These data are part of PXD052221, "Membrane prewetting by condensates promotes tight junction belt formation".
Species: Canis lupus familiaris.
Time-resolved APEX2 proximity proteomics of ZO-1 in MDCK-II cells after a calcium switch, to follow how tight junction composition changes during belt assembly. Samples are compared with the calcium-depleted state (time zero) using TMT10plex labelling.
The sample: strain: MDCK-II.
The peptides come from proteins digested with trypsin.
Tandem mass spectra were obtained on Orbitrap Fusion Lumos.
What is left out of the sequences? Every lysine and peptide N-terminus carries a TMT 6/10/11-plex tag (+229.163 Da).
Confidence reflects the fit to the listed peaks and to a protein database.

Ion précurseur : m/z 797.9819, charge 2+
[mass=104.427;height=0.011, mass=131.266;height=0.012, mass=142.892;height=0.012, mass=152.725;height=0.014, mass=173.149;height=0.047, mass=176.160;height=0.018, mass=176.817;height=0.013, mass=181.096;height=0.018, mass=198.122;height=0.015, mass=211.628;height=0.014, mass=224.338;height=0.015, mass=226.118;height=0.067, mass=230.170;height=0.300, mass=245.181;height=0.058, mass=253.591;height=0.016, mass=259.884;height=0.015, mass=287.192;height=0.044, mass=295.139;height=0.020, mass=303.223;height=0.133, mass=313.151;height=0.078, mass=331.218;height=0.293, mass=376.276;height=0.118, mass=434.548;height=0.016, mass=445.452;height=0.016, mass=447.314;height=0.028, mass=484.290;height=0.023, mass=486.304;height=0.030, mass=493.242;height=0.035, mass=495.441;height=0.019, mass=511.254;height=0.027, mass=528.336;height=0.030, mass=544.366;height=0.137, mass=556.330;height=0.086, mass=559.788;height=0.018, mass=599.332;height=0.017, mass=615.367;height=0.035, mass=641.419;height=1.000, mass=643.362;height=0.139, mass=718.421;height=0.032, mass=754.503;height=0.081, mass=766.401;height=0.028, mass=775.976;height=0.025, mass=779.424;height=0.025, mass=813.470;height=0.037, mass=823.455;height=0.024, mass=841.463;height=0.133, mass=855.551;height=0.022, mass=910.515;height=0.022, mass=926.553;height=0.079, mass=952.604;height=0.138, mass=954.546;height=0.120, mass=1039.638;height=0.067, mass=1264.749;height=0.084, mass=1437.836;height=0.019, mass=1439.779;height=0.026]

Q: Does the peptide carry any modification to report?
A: No, nothing to report.

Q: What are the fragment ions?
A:
- 376.276: y1
- 447.314: y2
- 544.366: y3
- 641.419: y4
- 754.503: y5
- 855.551: y6
- 952.604: y7
- 1039.638: y8
- 1264.749: y10
- 331.218: b1
- 556.330: b3
- 643.362: b4
- 841.463: b6
- 954.546: b7
- 823.455: b6-H2O
- 303.223: a1
- 528.336: a3
- 615.367: a4
- 813.470: a6
- 926.553: a7
- 198.122: PQ-CO internal
- 226.118: PQ internal
- 295.139: PQS-H2O internal
- 313.151: PQS internal
- 511.254: PQSPT internal
- 230.170: tag ion

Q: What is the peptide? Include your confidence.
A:
1) TPQSPTLPPAK (99%)

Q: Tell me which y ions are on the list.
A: y1, y2, y3, y4, y5, y6, y7, y8 and y10.

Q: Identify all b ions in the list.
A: b1, b3, b4, b6 and b7.

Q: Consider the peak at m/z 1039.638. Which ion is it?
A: m/z 1039.638 represents y8, namely the last 8 residues (SPTLPPAK), charge 1+.

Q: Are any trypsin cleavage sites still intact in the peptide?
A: The peptide contains none.